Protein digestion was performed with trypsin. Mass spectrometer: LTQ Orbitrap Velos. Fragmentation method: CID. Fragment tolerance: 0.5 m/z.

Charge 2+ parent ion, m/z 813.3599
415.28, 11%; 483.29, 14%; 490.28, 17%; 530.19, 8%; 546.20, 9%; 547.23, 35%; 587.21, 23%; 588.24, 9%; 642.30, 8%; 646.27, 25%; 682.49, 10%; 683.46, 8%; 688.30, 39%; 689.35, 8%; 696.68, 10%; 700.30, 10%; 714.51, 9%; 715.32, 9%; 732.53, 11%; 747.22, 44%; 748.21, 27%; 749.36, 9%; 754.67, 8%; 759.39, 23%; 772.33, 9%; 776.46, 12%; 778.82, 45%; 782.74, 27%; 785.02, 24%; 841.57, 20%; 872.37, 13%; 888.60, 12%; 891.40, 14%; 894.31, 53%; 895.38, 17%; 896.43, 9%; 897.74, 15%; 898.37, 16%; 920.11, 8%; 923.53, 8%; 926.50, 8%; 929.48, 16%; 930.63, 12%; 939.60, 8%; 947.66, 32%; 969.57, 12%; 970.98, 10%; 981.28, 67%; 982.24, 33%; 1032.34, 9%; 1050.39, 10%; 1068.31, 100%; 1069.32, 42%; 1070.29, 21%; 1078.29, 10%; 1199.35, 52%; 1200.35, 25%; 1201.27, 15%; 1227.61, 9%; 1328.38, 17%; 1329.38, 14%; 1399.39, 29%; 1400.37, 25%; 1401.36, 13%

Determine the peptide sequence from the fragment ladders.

With a charge of 2+, the precursor at m/z 813.3599 amounts to 1624.705 Da as a neutral molecule.

y series, C-terminal end first, starting from the mass of water plus a proton (19.018):
y ion 530.19: +511.17 = residues not identified by this step
y ion 587.21: +57.02 = G
y ion 747.22: +160.01 = C(+57.02)
y ion 894.31: +147.09 = F
y ion 981.28: +86.97 = S
y ion 1068.31: +87.03 = S
y ion 1199.35: +131.04 = M
y ion 1328.38: +129.03 = E
y ion 1399.39: +71.01 = A
Interval from the last y ion to the full peptide (MH+): 226.32 = perhaps E + P, or L/I + L/I (order unknown)

These singly charged ions give only part of the sequence: [226.32]AEMSSFC[Carbamidomethyl]G[511.17].

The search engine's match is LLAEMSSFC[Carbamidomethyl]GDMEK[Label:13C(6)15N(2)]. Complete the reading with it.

226.32: LL, 226.168 by calculation
511.17: DMEK[Label:13C(6)15N(2)], 511.219 by calculation
Whole peptide: calculated 1624.703 Da, measured 1624.705.

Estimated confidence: 99%
Assigned peaks: {"y9": 1068.31, "y8": 981.28, "y7": 894.31, "y10": 1199.35, "y6": 747.22, "y9 iso1": 1069.32, "y8 iso1": 982.24, "y12": 1399.39, "y6 iso1": 748.21, "y12 iso1": 1400.37, "y10 iso1": 1200.35, "y5": 587.21, "y11": 1328.38, "y7 iso1": 895.38, "y11 iso1": 1329.38, "b10-H2O": 1078.29, "y12++": 700.30, "y5 iso1": 588.24, "y4": 530.19}